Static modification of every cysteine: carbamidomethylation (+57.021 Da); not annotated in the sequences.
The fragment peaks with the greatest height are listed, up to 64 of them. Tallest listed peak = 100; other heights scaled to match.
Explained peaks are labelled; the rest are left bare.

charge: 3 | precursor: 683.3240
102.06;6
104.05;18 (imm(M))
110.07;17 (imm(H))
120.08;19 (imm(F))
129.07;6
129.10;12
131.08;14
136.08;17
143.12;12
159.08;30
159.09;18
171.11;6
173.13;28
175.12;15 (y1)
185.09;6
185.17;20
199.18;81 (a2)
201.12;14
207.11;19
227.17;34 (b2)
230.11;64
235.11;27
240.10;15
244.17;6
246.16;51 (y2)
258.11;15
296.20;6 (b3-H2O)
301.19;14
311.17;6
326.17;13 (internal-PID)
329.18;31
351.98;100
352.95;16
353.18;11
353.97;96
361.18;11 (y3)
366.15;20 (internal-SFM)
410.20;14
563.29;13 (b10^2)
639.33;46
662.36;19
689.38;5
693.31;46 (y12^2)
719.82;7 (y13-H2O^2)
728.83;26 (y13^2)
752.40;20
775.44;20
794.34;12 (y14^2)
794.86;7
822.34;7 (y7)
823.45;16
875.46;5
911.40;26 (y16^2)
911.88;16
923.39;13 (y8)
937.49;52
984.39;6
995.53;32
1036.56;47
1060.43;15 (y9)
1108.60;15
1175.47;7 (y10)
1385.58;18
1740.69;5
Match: LLSFMAPIDHTTMNDDAR
Conf.: 99%
Theoretical neutral mass: 2046.9503 Da; Error: -0.1 ppm; Explained intensity: 32%; Cleavages seen: 11 of 17; From protein: Protein AATF (AATF, Q9NY61); Precursor neutral mass: 2046.950 Da; Order not shown by the fragments: S3-F4, P7-I8, T12-D15

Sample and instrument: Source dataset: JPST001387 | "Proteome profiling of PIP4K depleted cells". The sample was obtained from Homo sapiens. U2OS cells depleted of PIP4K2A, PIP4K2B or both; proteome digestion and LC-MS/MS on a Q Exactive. Enzyme: trypsin. Acquisition instrument: Q Exactive.